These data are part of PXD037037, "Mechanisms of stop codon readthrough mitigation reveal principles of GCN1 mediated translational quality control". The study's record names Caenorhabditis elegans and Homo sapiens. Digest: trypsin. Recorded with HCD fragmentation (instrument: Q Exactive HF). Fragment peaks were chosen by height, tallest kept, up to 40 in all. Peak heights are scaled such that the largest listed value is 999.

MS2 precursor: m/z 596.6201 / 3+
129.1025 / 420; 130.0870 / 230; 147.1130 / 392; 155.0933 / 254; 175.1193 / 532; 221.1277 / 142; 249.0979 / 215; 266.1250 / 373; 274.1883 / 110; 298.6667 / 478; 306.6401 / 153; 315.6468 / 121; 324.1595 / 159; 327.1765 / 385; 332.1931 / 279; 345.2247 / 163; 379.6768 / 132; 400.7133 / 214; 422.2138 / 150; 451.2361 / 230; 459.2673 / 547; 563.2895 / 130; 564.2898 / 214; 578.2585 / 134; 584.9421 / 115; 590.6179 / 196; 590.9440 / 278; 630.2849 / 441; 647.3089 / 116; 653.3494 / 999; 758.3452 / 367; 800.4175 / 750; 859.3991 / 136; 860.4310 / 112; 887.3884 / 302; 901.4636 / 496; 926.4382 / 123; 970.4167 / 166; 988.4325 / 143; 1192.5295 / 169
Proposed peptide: ERETNQETFGHNAVR
Match confidence: 0.99
Modified residues: none
Calculated mass: 1786.8347 Da
Intensity explained: 68%
Backbone bonds with an ion: 10 of 14
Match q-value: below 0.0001
Protein match: Protein LSM14 homolog car-1 (car-1, Q9XW17)
Location: 259-273
Species: Caenorhabditis elegans
Stretches of unproven order: E1-N5
Peak assignments:
653.3494	y6
800.4175	y7
459.2673	y4
175.1193	y1
901.4636	y8
298.6667	y5++
630.2849	b5
327.1765	y6++
758.3452	b6
887.3884	b7
590.9440	parent-NH3+++
451.2361	y8++
400.7133	y7++
590.6179	parent-H2O+++
1192.5295	b10
970.4167	b8-H2O
345.2247	y3
306.6401	b5-H2O++
422.2138	internal HNAV
988.4325	b8
379.6768	b6++
315.6468	b5++
274.1883	y2